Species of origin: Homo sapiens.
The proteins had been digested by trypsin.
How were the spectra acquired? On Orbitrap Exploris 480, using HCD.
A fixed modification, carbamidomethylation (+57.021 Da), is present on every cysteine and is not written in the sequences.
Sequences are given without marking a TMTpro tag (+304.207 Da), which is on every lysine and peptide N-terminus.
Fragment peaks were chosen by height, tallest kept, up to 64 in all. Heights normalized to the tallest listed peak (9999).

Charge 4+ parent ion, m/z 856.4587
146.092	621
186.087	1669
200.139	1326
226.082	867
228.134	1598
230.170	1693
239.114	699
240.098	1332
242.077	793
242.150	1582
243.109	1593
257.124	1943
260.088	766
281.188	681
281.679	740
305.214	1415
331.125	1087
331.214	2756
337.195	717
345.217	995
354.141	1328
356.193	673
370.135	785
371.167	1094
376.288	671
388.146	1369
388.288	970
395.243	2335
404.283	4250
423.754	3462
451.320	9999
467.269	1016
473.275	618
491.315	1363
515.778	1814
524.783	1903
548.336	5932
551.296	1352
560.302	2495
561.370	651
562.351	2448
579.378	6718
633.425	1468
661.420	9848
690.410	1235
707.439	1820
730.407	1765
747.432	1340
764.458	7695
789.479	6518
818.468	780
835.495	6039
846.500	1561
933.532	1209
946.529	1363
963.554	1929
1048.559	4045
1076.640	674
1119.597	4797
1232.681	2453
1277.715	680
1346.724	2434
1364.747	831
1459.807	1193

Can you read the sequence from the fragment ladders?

The precursor ion (m/z 856.4587, charge 4+) has a neutral mass of 3421.806 Da.

From a start of water plus a proton (19.018), the y ions read from the C-terminal end:
y1 451.320: +432.302 = K(+304.21)
y2 579.378: +128.058 = Q
y3 707.439: +128.061 = Q
y4 764.458: +57.019 = G
y5 835.495: +71.037 = A
y6 963.554: +128.059 = Q
y7 1076.640: +113.086 = L/I
y(n) 1277.715: +201.075 = a gap, perhaps N + S
y(n) 1364.747: +87.032 = S
Delta mass, final y ion to intact peptide (MH+): 2058.07 = an open gap

We read the b series from the N-terminus, starting from a proton (1.007):
b1 404.283: +403.276 = V with the terminal +304.21
b2 491.315: +87.032 = S
b3 548.336: +57.021 = G
b4 661.420: +113.084 = L/I
b5 789.479: +128.059 = Q
b6 846.500: +57.021 = G
b7 933.532: +87.032 = S
b8 1048.559: +115.027 = D
b9 1119.597: +71.038 = A
b10 1232.681: +113.084 = L/I
b11 1346.724: +114.043 = N
b12 1459.807: +113.083 = L/I

From b 1459.807, y 1364.747 and the neutral mass: 599.27 = an open gap

Together the steps give VSGLQGSDALNL<gap 599.27>S<gap 201.075>LQAGQQK, with each open stretch written as its mass. I and L are not distinguished.

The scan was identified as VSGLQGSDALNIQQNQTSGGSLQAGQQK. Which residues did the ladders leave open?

599.27 = QQNQT (calculated 599.266)
201.075 = GGS (calculated 201.075)
The whole peptide comes to 3421.805 Da, against 3421.806 measured.

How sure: firm
Fragment ions: [(451.32, "y1+"), (579.38, "y2+"), (707.44, "y3+"), (764.46, "y4+"), (835.50, "y5+"), (963.55, "y6+"), (1076.64, "y7+"), (1277.72, "y10+"), (1364.75, "y11+"), (404.28, "b1+"), (491.32, "b2+"), (548.34, "b3+"), (661.42, "b4+"), (789.48, "b5+"), (846.50, "b6+"), (933.53, "b7+"), (1048.56, "b8+"), (1119.60, "b9+"), (1232.68, "b10+"), (1346.72, "b11+"), (1459.81, "b12+"), (561.37, "y2-H2O+"), (562.35, "y2-NH3+"), (281.68, "y2-NH3++"), (690.41, "y3-NH3+"), (747.43, "y4-NH3+"), (818.47, "y5-NH3+"), (946.53, "y6-NH3+"), (376.29, "a1+"), (633.43, "a4+"), (186.09, "QG internal"), (200.14, "LN-CO internal"), (228.13, "LN internal"), (242.08, "GSD-H2O internal"), (242.15, "LQ internal"), (243.11, "QN internal"), (257.12, "QQ internal"), (260.09, "GSD internal"), (331.13, "GSDA internal"), (356.19, "NIQ internal"), (371.17, "QQN internal"), (388.15, "QGSD internal"), (305.21, "cleaved tag")]